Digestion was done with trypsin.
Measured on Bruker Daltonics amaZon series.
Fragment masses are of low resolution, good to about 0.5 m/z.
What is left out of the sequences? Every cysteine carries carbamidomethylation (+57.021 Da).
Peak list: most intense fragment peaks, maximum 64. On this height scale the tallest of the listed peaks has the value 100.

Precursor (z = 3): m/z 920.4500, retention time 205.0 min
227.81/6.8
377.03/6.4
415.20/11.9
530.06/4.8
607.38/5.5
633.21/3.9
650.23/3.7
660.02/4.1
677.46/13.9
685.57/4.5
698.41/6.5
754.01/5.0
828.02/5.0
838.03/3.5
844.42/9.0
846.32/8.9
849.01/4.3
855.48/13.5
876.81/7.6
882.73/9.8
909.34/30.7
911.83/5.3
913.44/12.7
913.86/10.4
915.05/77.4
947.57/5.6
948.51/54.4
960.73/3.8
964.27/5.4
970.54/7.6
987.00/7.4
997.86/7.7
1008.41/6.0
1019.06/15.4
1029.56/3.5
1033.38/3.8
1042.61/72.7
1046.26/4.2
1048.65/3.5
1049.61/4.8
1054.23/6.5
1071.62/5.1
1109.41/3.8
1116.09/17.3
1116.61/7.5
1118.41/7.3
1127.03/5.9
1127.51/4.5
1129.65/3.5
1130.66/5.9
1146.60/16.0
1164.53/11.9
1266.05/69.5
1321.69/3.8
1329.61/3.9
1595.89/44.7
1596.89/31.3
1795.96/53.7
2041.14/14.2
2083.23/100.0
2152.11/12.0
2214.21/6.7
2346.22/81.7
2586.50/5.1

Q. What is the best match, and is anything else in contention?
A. NNWDFWTSLPEALHQVTIVMSDR
Assignment confidence: 99%

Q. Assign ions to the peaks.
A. b3 (415.20) | y5 (607.38) | y17^3 (633.21) | y11^2 (650.23) | b5 (677.46) | y12^2 (685.57) | y21^3 (844.42) | b6-NH3 (846.32) | y22^3 (882.73) | y17^2 (948.51) | y9 (1048.65) | b9-H2O (1146.60) | b9 (1164.53) | y21^2 (1266.05) | y14 (1595.89) | y14 isotope (1596.89) | y16 (1795.96) | y18 (2083.23)

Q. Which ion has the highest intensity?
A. The annotation at m/z 2083.23 is y18, which stands for the last 18 residues (WTSLPEALHQVTIVMSDR), charge 1+.

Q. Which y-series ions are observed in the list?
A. y5, y9, y11, y12, y14, y16, y17, y18, y21 and y22.

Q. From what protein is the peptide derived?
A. Catalase (katA, A0A975BKI2), residues 161 to 183.